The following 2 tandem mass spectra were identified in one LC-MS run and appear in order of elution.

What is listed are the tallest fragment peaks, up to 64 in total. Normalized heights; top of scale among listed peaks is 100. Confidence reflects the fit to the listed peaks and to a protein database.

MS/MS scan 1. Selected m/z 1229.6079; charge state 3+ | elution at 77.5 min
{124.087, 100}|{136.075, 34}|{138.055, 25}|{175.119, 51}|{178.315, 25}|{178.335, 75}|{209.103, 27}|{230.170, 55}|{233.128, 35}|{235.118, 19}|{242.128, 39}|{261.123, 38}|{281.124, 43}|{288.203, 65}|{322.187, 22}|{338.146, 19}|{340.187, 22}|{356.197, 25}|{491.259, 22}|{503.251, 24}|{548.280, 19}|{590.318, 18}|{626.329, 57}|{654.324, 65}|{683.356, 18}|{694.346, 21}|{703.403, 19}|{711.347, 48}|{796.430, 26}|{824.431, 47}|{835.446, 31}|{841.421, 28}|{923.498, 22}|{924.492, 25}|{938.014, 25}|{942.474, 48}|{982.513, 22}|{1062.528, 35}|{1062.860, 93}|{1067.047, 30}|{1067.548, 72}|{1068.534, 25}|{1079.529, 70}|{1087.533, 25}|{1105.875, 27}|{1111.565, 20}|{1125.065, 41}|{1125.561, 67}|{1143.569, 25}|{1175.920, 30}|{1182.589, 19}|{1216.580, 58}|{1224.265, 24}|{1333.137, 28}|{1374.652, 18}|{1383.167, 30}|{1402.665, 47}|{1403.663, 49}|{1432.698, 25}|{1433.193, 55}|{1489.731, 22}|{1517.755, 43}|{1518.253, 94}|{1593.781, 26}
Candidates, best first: {"YPIEHGIITNWDDMEK(tmt)IWHHTFYNELR": "fairly high, 90%"}
Formula: C168[13C]4H245N42[15N]O46S; Intensity explained: 38%; Residues whose order the peaks leave open: Y1-P2, I3-E4, H5-I8, T9-D13, M14-I17, Y23-E25
Annotation: [(175.119, "y(1)"), (288.203, "y(2)"), (694.346, "y(5)"), (841.421, "y(6)"), (942.474, "y(7)"), (1079.529, "y(8)"), (1216.580, "y(9)"), (1402.665, "y(10)"), (1067.047, "y(14)++"), (261.123, "b(2)"), (503.251, "b(4)"), (923.498, "b(8)"), (356.197, "b(3)-H2O"), (654.324, "b(11)-NH3++"), (711.347, "b(12)-H2O++"), (233.128, "a(2)"), (340.187, "PIE internal"), (136.075, "Y immonium"), (230.170, "cleaved tag"), (1067.548, "y(14)++ iso1"), (1403.663, "y(10) iso1")]

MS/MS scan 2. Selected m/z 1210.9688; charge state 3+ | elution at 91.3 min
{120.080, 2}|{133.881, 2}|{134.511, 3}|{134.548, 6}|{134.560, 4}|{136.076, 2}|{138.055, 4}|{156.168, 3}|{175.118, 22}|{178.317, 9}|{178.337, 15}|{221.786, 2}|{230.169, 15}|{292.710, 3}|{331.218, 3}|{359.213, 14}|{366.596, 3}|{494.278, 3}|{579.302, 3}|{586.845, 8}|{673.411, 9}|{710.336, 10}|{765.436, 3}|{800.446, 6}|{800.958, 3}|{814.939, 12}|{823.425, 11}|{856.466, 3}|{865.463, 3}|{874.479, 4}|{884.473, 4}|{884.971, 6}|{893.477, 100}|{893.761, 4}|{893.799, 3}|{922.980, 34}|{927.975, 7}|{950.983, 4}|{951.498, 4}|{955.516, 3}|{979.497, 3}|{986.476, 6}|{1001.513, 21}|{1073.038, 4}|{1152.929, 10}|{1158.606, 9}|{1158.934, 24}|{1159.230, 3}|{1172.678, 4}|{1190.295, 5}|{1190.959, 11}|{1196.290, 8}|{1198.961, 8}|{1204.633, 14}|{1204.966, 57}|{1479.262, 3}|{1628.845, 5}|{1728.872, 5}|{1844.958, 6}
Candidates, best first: {"(tmt)-EYGMIYLGK(tmt)DTN(deam)GENIAESLVAEGLATRR via the M+1 peak": "fairly high, 90%"}
Formula: C152[13C]8H259N39[15N]2O52S; Intensity explained: 71%; Residues whose order the peaks leave open: Y2-G3, L7-D10, I16-E18, S19-E23, G24-T27
Annotation: [(175.118, "y(1)"), (331.218, "y(2)"), (673.411, "y(6)"), (1172.678, "y(11)"), (586.845, "y(11)++"), (800.446, "y(15)++"), (893.477, "y(17)++"), (950.983, "y(18)++"), (1001.513, "y(19)++"), (359.213, "b(1)"), (579.302, "b(3)"), (710.336, "b(4)"), (823.425, "b(5)"), (986.476, "b(6)"), (1628.845, "b(10)"), (814.939, "b(10)++"), (865.463, "b(11)++"), (1844.958, "b(12)"), (922.980, "b(12)++"), (951.498, "b(13)++"), (1073.038, "b(15)++"), (1479.262, "b(23)++"), (856.466, "y(8)-NH3"), (955.516, "y(9)-NH3"), (884.473, "y(17)-H2O++"), (884.971, "y(17)-NH3++"), (494.278, "a(2)"), (1204.633, "parent-H2O+++"), (1204.966, "parent-NH3+++"), (136.076, "Y immonium"), (230.169, "cleaved tag")]

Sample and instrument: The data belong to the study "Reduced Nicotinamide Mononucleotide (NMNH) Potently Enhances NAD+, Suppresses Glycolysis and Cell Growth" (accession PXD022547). Taxon: Homo sapiens. Conditions of this sample: material: cultured cells. Cleavage enzyme: trypsin. Which instrument and fragmentation? Orbitrap Fusion Lumos and HCD.